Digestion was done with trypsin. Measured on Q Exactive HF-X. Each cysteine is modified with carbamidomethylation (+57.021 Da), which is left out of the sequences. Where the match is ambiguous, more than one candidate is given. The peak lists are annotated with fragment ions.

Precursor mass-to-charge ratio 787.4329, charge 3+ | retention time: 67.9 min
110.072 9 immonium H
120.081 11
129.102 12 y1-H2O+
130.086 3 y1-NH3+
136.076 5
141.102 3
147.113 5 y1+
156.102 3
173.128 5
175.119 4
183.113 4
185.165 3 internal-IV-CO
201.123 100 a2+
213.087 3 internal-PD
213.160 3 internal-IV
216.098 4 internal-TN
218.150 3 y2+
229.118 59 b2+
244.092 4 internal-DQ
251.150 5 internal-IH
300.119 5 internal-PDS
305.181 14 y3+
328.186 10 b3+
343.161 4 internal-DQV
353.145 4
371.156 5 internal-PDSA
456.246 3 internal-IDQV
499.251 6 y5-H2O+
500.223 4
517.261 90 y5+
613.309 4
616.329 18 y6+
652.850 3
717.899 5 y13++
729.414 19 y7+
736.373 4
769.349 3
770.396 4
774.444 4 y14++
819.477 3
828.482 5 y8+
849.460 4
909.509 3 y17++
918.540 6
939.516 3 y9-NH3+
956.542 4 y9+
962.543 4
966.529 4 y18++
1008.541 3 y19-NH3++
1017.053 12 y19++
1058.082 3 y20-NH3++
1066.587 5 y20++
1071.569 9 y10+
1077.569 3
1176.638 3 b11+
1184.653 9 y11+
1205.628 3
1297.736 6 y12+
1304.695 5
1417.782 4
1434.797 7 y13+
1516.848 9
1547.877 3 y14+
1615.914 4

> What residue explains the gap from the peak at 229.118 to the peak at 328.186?
A residue mass of 99.068, that of valine (V), matches the observed gap of 99.068.

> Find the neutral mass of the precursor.
2359.277 Da. Working: subtract the proton mass 1.00728 from the m/z, then multiply by 3.

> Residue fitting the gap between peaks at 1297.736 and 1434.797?
Subtraction gives 137.061, which matches the residue mass of histidine (H) (137.059).

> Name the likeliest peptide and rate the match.
DIVTNNGVIHLIDQVLVPDSAK
Probability: 99%
Close rivals: none

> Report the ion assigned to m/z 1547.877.
The peak at m/z 1547.877 is the ion y14+, which here means the last 14 residues (IHLIDQVLVPDSAK), charge 1+.

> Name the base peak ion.
m/z 201.123: a2+, the first 2 residues (DI), charge 1+, minus CO.

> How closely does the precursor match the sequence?
With a calculated m/z of 787.4322, the error comes to +0.9 ppm.